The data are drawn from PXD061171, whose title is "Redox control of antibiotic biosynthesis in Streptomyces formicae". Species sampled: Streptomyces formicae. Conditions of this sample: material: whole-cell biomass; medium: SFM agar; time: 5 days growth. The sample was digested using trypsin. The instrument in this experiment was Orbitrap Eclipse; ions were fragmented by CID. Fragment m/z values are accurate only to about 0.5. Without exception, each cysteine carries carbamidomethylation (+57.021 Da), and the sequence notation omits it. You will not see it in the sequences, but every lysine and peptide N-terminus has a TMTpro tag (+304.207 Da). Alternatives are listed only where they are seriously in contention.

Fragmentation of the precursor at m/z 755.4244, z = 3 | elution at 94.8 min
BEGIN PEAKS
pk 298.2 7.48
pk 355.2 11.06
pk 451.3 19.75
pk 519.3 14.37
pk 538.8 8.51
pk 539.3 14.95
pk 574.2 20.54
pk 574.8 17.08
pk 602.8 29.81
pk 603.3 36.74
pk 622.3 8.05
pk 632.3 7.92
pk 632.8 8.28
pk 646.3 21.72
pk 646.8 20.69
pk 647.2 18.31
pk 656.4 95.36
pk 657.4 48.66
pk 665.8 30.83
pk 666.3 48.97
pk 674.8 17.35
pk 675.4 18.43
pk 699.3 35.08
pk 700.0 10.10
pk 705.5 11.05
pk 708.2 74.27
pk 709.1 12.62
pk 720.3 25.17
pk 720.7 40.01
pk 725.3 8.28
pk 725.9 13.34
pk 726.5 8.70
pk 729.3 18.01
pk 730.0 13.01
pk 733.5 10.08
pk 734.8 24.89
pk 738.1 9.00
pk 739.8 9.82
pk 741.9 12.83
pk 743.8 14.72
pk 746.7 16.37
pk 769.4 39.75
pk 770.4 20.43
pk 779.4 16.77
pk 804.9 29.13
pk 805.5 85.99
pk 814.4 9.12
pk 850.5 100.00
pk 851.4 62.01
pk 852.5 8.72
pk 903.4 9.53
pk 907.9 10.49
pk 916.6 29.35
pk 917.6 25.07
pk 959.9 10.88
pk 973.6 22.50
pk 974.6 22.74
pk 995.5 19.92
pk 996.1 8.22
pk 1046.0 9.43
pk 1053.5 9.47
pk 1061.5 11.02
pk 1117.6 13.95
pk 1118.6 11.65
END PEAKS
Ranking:
- TLPYAPEAGSGFLPVLATR - 0.90
Modifications: only the fixed ones
Cleavages seen: 9 of 18
Source protein: Polyketide synthase (KY5_6753, A0A291QJ79)
Position in protein: 166-184
Neutral mass: 2263.251 Da
Marked peaks: 656.4 y6, 769.4 y7, 916.6 y8, 973.6 y9, 1117.6 y11, 708.2 y14 2+, 519.3 b2, 779.4 b4, 850.5 b5, 602.8 b9 2+, 646.3 b10 2+, 674.8 b11 2+, 804.9 b13 2+, 665.8 b11-H2O 2+, 657.4 y6 13C, 770.4 y7 13C, 851.4 b5 13C, 1118.6 y11 13C